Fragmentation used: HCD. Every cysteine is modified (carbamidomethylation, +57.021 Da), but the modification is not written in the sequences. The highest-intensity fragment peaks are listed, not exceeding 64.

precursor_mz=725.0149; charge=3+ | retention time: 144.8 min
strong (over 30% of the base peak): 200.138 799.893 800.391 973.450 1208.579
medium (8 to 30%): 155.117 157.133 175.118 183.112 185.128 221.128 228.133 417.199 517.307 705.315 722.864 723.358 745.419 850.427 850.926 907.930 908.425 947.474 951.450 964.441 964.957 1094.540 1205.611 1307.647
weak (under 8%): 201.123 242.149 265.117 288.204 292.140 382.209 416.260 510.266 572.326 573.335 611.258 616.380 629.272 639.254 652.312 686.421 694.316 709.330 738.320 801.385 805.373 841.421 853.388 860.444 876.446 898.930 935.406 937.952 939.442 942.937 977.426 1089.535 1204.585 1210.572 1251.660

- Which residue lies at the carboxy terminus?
  Arginine, symbol R.

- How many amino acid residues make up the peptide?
  20 residues.

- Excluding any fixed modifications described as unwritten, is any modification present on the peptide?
  Negative.

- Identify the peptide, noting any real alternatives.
  NIMDTPGHVNFSDEVTAGLR (almost certain)

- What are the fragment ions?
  {"y1+": 175.118, "internal VT-H2O": 183.112, "a2+": 200.138, "internal VT": 201.123, "b2+": 228.133, "internal AGL": 242.149, "y2+": 288.204, "internal PGH": 292.140, "y4+": 416.260, "y5+": 517.307, "y6+": 616.380, "y13++": 722.864, "y7+": 745.419, "y15++": 799.893, "y15++ iso1": 800.391, "y16-H2O++": 841.421, "y16++": 850.427, "y16++ iso1": 850.926, "y8+": 860.444, "y17-H2O++": 898.930, "y17++": 907.930, "y17++ iso1": 908.425, "y9+": 947.474, "y18-H2O++": 964.441, "y18-NH3++": 964.957, "y18++": 973.450, "y10+": 1094.540, "y11+": 1208.579, "y12+": 1307.647}

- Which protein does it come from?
  116 kDa U5 small nuclear ribonucleoprotein component (EFTUD2, Q15029), residues 201 to 220.

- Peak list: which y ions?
  y1, y2, y4, y5, y6, y7, y8, y9, y10, y11, y12, y13, y15, y16, y17 and y18.

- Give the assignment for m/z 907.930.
  The m/z 907.930 peak is y17++, meaning the last 17 residues (DTPGHVNFSDEVTAGLR), charge 2+.